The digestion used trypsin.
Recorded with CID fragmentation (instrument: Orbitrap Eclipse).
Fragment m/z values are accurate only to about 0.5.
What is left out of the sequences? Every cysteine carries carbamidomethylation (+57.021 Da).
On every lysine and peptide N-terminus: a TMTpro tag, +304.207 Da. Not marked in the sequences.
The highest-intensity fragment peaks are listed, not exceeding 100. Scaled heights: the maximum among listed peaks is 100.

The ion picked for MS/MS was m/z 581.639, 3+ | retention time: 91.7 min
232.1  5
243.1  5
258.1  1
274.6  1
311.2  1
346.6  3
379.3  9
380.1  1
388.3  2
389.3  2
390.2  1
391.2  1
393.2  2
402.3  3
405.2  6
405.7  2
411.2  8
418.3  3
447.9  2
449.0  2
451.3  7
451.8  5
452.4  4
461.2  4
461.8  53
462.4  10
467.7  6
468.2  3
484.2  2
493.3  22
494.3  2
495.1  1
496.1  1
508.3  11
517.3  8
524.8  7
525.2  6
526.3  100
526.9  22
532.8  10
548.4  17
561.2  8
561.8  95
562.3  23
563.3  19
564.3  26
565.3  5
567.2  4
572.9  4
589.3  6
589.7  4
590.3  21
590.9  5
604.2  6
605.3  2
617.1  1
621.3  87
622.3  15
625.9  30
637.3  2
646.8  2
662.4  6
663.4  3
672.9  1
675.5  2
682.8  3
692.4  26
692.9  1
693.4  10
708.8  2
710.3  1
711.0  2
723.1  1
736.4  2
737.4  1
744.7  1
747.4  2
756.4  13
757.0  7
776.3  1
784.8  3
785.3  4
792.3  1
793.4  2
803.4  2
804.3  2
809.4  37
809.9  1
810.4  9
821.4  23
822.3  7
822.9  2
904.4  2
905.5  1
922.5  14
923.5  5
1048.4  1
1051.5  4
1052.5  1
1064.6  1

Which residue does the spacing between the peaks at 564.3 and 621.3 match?
Spacing 57.0 -> glycine (G), residue mass 57.0.

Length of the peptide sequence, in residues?
13 residues long.

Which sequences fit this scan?
LDEFIEAGANFGR
Probability correct: 99%

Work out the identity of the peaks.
{"y_2+": 232.1, "y_7++": 346.6, "y_3+": 379.3, "y_3+ isotope": 380.1, "y_8++": 411.2, "b_1+": 418.3, "b_5++": 461.8, "y_9++": 467.7, "y_4+": 493.3, "y_4+ isotope": 494.3, "b_6-H2O++": 517.3, "b_6++": 526.3, "b_7++": 561.8, "y_5+": 564.3, "y_5+ isotope": 565.3, "b_8++": 590.3, "y_6+": 621.3, "y_6+ isotope": 622.3, "b_9++": 625.9, "b_3+": 662.4, "b_10++": 682.8, "y_7+": 692.4, "b_11++": 756.4, "y_8-NH3+": 804.3, "b_4+": 809.4, "y_8+": 821.4, "y_8+ isotope": 822.3, "b_5+": 922.5, "b_5+ isotope": 923.5, "b_6+": 1051.5, "b_6+ isotope": 1052.5}